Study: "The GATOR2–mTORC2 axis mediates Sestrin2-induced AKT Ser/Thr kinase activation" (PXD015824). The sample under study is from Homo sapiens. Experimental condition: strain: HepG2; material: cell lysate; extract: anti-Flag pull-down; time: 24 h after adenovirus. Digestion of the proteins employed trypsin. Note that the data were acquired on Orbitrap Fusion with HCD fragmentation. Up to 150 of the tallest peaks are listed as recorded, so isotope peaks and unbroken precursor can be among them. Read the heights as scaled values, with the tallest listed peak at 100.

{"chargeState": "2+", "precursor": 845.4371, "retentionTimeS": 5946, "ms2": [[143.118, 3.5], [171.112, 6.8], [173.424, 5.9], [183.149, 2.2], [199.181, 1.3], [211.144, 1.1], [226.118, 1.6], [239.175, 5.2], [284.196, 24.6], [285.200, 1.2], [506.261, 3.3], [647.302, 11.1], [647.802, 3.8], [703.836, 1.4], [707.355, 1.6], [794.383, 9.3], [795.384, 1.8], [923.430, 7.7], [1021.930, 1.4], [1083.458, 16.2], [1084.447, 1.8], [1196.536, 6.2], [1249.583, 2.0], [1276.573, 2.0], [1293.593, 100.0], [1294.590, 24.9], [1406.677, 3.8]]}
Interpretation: GILIPLC[+57.0215]ESGTC[+57.0215]TLR (confident)
Modified residues: carbamidomethylation on C7 and carbamidomethylation on C12
Calculated monoisotopic mass: 1688.8590 Da
Explained intensity: 91%
Bond coverage: 8 of 14
Protein's organism: Homo sapiens
Residues the ladder does not order: G1-I2, G10-R15
Ion assignments: 1293.593 (y11) | 1294.590 (y11 M+1) | 284.196 (b3) | 1083.458 (y9) | 647.302 (y11++) | 794.383 (y7) | 923.430 (y8) | 171.112 (b2) | 1196.536 (y10) | 647.802 (y11++ M+1) | 1406.677 (y12) | 143.118 (a2) | 183.149 (IP-CO internal) | 1276.573 (y11-NH3) | 795.384 (y7 M+1) | 707.355 (y6) | 703.836 (y12++) | 285.200 (b3 M+1) | 211.144 (IP internal)